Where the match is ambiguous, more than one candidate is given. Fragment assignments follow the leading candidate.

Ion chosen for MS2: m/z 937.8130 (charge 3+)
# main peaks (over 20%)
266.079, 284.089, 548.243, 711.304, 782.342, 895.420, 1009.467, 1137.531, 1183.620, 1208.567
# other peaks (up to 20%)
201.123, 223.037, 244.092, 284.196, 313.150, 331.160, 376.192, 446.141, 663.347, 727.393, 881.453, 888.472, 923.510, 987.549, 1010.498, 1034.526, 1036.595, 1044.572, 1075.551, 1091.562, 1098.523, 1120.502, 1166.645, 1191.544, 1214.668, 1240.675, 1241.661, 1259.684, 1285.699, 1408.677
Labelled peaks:
ion	m/z
SI internal	201.123
b3	284.196
y3	376.192
y5	548.243
y6	711.304
b7	727.393
y7	782.342
y8	895.420
b9	923.510
y9	1009.467
y19-NH3^2	1034.526
b10	1036.595
y20-H2O^2	1098.523
y10-NH3	1120.502
y10	1137.531
b11-NH3	1166.645
y11-NH3	1191.544
y11	1208.567
b12	1240.675
y13	1408.677
Interpretation: IGIVSQEPVLFGYSIAQNIAYGDNSR
Estimated confidence: confident
Modified residues: none
Molecular formula: C126H195N33O40
Theoretical neutral mass: 2810.4239 Da
Error: -2.4 ppm
Matched intensity: 63%
Bonds covered: 14 of 25
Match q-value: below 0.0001
Observed mass: 2810.417 Da

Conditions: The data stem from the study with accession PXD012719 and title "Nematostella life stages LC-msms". Organism of origin: Nematostella vectensis. Digestion protease: trypsin. Instrument: Q Exactive (fragmentation by HCD).